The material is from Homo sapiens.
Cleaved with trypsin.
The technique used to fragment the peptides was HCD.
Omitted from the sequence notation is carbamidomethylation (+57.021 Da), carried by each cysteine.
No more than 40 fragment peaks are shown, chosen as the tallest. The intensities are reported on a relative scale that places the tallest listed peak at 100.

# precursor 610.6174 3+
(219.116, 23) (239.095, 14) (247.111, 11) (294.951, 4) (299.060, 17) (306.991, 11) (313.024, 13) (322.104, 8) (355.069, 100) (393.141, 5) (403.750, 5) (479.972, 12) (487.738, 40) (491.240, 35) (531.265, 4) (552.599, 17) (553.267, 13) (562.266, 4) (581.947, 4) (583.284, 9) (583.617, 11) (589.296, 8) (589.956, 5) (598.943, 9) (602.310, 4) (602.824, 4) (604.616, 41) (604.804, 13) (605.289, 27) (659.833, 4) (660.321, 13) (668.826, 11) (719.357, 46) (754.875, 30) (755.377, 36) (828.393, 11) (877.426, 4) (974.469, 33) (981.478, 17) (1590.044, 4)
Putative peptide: SSM[Oxidation]ATQNLPEQHVSER
Estimated probability: 90%
Other contenders: none
Mods: oxidation on M3
Elemental formula: C73H120N24O29S
Monoisotopic mass: 1828.8374 Da
Mass error: -3.8 ppm
Explained intensity: 42%
Source protein: Transcription factor E2F5 (E2F5, Q15329)
Neutral mass: 1828.830 Da
Residues whose order the peaks leave open: N7-L8, P9-E10, Q11-R16
Ion assignments:
755.38,y6
981.48,y8
491.24,y8^2+
604.80,y10^2+
668.83,y11^2+
719.36,y12^2+
754.88,y13^2+
828.39,y14^2+
552.60,y14^3+
322.10,b3
393.14,b4
659.83,y11-H2O^2+
660.32,y11-NH3^2+
604.62,parent-H2O^3+